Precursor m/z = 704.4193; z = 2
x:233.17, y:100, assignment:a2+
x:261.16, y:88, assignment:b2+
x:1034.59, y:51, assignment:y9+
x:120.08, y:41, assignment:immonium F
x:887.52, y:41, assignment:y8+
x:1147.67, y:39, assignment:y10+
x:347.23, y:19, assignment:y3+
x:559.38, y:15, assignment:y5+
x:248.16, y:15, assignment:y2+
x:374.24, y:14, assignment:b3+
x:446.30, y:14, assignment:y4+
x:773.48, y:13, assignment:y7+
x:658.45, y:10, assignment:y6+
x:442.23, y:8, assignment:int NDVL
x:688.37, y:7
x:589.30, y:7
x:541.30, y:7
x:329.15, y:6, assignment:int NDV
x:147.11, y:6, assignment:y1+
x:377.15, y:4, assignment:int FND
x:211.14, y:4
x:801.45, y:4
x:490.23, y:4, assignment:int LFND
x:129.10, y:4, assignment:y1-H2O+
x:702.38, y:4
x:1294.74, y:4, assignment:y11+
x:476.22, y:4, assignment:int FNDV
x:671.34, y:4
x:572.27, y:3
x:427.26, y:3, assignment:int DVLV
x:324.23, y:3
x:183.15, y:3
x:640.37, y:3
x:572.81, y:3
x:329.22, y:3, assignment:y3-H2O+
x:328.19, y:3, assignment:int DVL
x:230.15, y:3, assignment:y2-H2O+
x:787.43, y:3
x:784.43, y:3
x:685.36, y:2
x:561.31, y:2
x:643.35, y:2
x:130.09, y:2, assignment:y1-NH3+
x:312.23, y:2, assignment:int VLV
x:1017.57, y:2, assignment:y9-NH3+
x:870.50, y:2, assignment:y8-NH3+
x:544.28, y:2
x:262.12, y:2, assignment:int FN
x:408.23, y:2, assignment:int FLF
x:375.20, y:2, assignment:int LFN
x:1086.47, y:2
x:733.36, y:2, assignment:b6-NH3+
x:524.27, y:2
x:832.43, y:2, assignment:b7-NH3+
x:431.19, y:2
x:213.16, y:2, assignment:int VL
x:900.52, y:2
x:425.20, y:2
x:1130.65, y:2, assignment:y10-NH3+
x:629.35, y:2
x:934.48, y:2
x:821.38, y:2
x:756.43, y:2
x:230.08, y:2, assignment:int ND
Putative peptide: LFLFNDVLVVTK, 99%
Modified residues: none
Elemental formula: C69H110N14O17
Monoisotopic mass: 1406.8173 Da
Precursor error: +4.8 ppm
Bond coverage: 11 of 11
Protein: Rho guanine nucleotide exchange factor 16 (ARHGEF16, Q5VV41)
Residues: 528-539

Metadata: The sample comes from Homo sapiens. Fragmentation technique: HCD.